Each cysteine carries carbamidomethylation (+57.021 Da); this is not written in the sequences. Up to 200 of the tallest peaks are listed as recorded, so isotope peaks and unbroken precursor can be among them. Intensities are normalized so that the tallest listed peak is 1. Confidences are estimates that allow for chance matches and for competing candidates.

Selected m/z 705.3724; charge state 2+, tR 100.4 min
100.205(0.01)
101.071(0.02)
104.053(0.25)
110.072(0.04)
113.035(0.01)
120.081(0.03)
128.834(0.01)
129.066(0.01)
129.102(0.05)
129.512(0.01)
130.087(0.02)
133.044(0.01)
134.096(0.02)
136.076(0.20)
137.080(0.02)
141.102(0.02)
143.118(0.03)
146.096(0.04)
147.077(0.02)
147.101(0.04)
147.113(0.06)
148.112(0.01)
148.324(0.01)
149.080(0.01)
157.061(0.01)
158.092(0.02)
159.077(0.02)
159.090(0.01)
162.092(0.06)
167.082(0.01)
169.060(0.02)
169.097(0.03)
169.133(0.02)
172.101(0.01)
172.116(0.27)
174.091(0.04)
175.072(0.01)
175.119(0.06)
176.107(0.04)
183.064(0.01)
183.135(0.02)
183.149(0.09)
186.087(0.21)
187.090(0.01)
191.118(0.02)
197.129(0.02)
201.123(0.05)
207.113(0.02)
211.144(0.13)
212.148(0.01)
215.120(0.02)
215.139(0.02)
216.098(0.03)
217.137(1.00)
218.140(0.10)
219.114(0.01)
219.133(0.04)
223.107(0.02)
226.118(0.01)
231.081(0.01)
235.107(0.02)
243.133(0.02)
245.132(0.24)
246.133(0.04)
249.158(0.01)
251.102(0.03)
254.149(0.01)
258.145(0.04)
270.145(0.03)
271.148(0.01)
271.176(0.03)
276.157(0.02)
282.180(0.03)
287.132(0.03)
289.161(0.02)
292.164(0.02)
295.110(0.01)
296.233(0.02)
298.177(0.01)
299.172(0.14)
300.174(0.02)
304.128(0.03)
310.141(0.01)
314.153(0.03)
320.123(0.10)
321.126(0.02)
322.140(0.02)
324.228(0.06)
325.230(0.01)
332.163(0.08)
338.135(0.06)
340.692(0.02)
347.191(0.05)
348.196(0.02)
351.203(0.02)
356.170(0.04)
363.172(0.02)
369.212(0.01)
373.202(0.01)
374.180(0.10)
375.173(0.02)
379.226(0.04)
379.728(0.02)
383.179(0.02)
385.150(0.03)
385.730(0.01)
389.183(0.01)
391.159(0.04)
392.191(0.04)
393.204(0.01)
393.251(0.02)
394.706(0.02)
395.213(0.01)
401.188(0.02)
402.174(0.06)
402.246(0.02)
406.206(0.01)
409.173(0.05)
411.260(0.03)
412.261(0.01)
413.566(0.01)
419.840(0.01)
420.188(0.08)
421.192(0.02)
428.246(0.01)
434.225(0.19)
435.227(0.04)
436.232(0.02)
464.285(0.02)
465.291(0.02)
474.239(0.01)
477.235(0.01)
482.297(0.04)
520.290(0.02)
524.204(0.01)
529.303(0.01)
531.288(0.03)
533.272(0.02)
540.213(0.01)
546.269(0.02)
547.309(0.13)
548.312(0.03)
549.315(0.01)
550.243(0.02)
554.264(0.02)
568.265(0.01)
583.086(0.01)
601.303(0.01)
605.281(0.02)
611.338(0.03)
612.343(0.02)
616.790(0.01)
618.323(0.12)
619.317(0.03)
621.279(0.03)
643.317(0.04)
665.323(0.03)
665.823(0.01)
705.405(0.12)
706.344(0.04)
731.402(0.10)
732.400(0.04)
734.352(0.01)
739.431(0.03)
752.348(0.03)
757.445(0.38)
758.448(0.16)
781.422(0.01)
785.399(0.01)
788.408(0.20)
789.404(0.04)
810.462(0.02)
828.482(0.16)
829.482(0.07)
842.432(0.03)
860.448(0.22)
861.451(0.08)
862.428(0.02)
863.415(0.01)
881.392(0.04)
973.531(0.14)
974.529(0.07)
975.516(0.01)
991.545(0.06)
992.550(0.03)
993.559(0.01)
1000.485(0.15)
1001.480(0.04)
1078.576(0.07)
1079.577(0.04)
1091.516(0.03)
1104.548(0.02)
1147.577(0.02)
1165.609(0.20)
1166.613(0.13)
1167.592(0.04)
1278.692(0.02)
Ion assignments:
147.113 → y1+ +K
276.157 → y2+ +E
347.191 → y3+ +A
434.225 → y4+ +S
547.309 → y5+ +I
757.445 → y7+ +PI
379.226 → y7++
828.482 → y8+ +A
991.545 → y9+ +Y
1078.576 → y10+ +S
1165.609 → y11+ +S
1278.692 → y12+ +L
245.132 → b2+ +ML
332.163 → b3+ +S
129.102 → y1-H2O+
130.087 → y1-NH3+
258.145 → y2-H2O+
529.303 → y5-H2O+
739.431 → y7-H2O+
973.531 → y9-H2O+
314.153 → b3-H2O+
401.188 → b4-H2O+
217.137 → a2+
141.102 → int(AP-CO)
147.077 → int(SS-CO)
157.061 → int(SS-H2O)
159.077 → int(SA)
169.097 → int(AP)
175.072 → int(SS)
183.149 → int(PI-CO)
201.123 → int(LS)
207.113 → int(YA-CO)
211.144 → int(PI)
223.107 → int(SY-CO)
235.107 → int(YA)
251.102 → int(SY)
282.180 → int(API)
304.128 → int(SYA-H2O)
320.123 → int(SSY-H2O)
322.140 → int(SYA)
324.228 → int(PII)
338.135 → int(SSY)
409.173 → int(SSYA)
411.260 → int(PIIS)
482.297 → int(PIISA)
611.338 → int(PIISAE)
104.053 → M immonium
136.076 → Y immonium
137.080 → Y immonium 13C
212.148 → int(PI) 13C
218.140 → a2+ 13C
246.133 → b2+ 13C
321.126 → int(SSY-H2O) 13C
325.230 → int(PII) 13C
348.196 → y3+ 13C
379.728 → y7++ 13C
412.261 → int(PIIS) 13C
435.227 → y4+ 13C
436.232 → y4+ 13C2
548.312 → y5+ 13C
549.315 → y5+ 13C2
612.343 → int(PIISAE) 13C
758.448 → y7+ 13C
829.482 → y8+ 13C
974.529 → y9-H2O+ 13C
992.550 → y9+ 13C
993.559 → y9+ 13C2
1079.577 → y10+ 13C
1166.613 → y11+ 13C
Plausible peptides:
  MLSSYAPIISAEK, 0.99
Modified residues: none | Error: +2.2 ppm | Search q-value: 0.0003 | Neutral mass: 1408.730 Da

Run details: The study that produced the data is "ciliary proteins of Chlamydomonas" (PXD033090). Taxon: Chlamydomonas reinhardtii. The study asks how different transition zone proteins control the protein composition of cilia in Chlamydomonas reinhardtii. Cilia were isolated from wild type and three transition zone mutants (tctn1, cep290, nphp4) and profiled by label-free proteomics. Conditions of this sample: strain: 21gr (CC-1690, mt+); genotype: wild type; material: cilia. Proteolysis: trypsin. Instrument = Q Exactive HF; fragmentation = HCD.